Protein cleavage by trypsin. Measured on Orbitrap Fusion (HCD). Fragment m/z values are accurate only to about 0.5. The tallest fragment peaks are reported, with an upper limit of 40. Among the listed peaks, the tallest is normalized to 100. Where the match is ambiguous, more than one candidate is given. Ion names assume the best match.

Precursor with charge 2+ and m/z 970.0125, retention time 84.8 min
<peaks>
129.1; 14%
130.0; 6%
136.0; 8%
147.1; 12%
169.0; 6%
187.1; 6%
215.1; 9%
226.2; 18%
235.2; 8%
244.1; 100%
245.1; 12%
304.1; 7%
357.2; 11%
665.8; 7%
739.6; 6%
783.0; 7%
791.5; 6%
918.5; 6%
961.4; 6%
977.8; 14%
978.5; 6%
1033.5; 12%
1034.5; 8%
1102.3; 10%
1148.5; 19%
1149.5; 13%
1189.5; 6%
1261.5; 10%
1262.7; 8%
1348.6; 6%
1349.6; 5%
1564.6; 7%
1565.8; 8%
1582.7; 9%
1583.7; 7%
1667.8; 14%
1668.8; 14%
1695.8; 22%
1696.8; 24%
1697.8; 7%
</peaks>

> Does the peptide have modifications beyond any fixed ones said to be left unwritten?
None.

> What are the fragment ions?
  147.1 y1
  244.1 y2
  357.2 y3
  791.5 y7
  918.5 b8
  1033.5 b9
  1148.5 b10
  1261.5 b11
  1348.6 b12
  1582.7 b14
  1695.8 b15
  129.1 y1-H2O
  226.2 y2-H2O
  665.8 b12-H2O^2+
  1564.6 b14-H2O
  783.0 b14-H2O^2+
  1667.8 a15
  136.0 imm. Y
  1034.5 b9 isotope
  1149.5 b10 isotope
  1262.7 b11 isotope
  1349.6 b12 isotope
  1583.7 b14 isotope
  1696.8 b15 isotope

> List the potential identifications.
SYGDRLLIDDLSFSIPK
Est. probability: 99%

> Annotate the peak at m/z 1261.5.
The peak at m/z 1261.5 belongs to b11, i.e. the first 11 residues (SYGDRLLIDDL), charge 1+.

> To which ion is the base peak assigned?
m/z 244.1 corresponds to y2, i.e. the last 2 residues (PK), charge 1+.

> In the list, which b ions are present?
b8, b9, b10, b11, b12, b14 and b15.